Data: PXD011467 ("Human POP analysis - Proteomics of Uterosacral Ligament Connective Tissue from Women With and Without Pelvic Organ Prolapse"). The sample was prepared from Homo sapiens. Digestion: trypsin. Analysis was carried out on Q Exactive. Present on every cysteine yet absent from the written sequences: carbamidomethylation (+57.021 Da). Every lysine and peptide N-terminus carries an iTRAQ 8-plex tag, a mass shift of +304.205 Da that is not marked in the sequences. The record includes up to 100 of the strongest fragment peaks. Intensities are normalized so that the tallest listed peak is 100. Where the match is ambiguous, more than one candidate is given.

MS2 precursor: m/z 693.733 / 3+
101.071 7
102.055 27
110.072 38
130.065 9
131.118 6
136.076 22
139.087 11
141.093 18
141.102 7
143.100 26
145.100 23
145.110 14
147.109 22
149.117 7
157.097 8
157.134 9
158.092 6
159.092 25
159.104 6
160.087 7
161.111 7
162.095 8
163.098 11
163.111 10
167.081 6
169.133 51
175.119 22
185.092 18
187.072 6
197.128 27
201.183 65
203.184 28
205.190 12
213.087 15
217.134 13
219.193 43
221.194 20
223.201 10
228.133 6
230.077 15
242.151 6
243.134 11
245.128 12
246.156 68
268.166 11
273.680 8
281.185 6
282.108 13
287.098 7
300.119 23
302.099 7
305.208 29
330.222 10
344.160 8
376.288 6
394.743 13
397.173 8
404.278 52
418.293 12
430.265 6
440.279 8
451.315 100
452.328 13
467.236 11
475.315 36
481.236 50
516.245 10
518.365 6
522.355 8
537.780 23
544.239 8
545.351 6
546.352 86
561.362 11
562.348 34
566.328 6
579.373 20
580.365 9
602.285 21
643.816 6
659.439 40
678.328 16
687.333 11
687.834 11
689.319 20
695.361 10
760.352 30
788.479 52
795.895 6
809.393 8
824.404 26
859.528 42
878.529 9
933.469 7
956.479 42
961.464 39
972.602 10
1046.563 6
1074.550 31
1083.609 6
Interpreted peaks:
  451.315 y1 +K
  579.373 y2 +Q
  878.529 y5 +GEL
  404.278 b1 +V
  475.315 b2 +A
  546.352 b3 +A
  659.439 b4 +I
  788.479 b5 +E
  859.528 b6 +A
  972.602 b7 +L
  561.362 y2-18
  562.348 y2-17
  376.288 a1
  518.365 a3
  287.098 internal NDG
  302.099 internal DGE
  101.071 Imm-Q
  102.055 Imm-E
Hits:
  VAAIEALNDGELQK (0.99)
Chemical formula: C77[13C]14H155N23[15N]2O29
Cleavages seen: 10 of 13
Likely interfering peptide: FNEEHIPDSPFVVPVASPSGDAR [z=4] - y1 175.119, y2 246.156, y6 602.285, y7 689.319, b3 695.361, y8 760.352, b4 824.404, y10 956.479, b5 961.464, b6 1074.550